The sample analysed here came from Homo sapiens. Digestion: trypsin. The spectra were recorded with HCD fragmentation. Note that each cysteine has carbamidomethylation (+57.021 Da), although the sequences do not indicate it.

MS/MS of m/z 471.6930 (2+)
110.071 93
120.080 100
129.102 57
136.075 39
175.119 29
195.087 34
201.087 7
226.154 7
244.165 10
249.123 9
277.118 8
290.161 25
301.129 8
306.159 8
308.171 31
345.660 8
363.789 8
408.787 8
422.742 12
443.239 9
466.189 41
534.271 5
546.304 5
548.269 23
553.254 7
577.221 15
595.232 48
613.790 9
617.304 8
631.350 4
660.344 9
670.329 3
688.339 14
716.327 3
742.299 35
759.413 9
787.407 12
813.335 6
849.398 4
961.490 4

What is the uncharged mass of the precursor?
941.371 Da. Working: subtract the proton mass 1.00728 from the m/z, then multiply by 2.

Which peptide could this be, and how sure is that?
EAFECMR
Reliability: 99%

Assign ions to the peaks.
120.080: imm F, 175.119: y1, 201.087: b2, 306.159: y2, 466.189: y3, 577.221: y4-H2O, 595.232: y4, 742.299: y5, 813.335: y6

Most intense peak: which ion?
The signal at m/z 120.080 corresponds to imm F, namely the immonium ion of phenylalanine.